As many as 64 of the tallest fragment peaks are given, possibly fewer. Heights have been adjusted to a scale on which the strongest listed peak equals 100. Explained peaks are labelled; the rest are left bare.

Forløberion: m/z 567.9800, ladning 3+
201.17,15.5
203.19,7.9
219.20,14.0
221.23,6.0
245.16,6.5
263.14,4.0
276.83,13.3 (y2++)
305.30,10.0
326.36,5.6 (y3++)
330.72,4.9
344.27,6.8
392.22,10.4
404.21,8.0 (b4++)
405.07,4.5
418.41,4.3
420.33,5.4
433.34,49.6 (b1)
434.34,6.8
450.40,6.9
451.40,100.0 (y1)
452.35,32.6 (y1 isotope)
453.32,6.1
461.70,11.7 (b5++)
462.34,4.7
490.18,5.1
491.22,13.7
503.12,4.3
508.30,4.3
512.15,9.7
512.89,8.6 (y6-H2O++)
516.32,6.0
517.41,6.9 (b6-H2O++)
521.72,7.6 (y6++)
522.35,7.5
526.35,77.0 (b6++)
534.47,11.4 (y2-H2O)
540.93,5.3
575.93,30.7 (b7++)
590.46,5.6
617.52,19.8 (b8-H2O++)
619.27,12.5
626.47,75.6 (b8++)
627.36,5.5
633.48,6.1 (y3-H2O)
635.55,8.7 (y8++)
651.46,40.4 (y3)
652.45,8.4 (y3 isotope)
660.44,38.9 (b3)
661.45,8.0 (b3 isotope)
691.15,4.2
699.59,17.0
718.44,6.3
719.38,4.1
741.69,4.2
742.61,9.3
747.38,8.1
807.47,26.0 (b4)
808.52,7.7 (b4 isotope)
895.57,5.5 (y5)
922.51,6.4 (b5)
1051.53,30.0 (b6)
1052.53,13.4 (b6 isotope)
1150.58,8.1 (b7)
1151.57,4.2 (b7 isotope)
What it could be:
- [iTRAQ8plex]-QQVM[Oxidation]DEVTK[iTRAQ8plex]	99%
Mods: an iTRAQ 8-plex tag on the N-terminus, oxidation on M4 and an iTRAQ 8-plex tag on K9
Elemental formula: C58[13C]14H124N18[15N]2O24S
Mass error: -2.7 ppm
Matched intensity: 72%
Backbone bonds with an ion: 7 of 8
Protein match: Mitochondrial calcium uniporter regulator 1 (Mcur1, A0ABK0M9Y2)
Position in protein: 328-336
Neutral mass: 1700.918 Da

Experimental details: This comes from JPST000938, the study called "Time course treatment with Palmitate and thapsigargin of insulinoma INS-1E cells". Material from Rattus rattus was analysed. The peptides result from digestion with trypsin. For these measurements the instrument was LTQ Orbitrap Velos and fragmentation was done by CID. The fragment scans are low resolution (about ±0.5 m/z).